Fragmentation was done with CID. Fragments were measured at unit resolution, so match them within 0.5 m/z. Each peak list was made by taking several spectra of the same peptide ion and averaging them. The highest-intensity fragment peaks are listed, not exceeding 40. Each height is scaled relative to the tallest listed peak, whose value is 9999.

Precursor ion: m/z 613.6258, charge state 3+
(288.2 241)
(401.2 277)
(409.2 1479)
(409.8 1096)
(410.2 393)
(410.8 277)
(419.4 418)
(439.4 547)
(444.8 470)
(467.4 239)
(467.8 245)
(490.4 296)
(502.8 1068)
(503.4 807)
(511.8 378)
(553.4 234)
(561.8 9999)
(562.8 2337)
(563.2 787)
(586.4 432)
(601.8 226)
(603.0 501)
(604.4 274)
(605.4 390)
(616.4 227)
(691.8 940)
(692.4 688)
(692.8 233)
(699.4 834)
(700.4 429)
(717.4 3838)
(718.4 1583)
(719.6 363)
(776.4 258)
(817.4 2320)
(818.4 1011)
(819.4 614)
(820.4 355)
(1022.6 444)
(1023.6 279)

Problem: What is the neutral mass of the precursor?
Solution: Applying (m/z − 1.00728) × 3 yields 1837.856 Da.

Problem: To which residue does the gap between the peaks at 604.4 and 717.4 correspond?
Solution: The gap amounts to 113.0; the matching residue is leucine or isoleucine (L/I) at residue mass 113.1.

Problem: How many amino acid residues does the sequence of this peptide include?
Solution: Residue count: 16.

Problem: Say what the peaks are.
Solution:
419.4,y3+ +PM(ox)R
490.4,y4+ +A
605.4,y5+ +D
817.4,y7+ +PD
409.2,y7++
444.8,y8++ +A
561.8,y10++ +FS
691.8,y12++ +FI
604.4,b5+
717.4,b6+ +I
1022.6,b9+ +FSA
511.8,b9++
586.4,b5-H2O+
699.4,b6-H2O+
467.4,b8-H2O++
502.8,b9-H2O++
700.4,b6-H2O+ isotope
718.4,b6+ isotope
818.4,y7+ isotope
1023.6,b9+ isotope

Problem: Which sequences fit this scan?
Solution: EDLVFIFSAPDDAPM(ox)R - 99%

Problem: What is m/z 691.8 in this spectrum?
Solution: The annotation at m/z 691.8 is y12++, which stands for the last 12 residues (FIFSAPDDAPMR), charge 2+.

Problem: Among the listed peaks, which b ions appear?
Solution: b5, b6 and b9.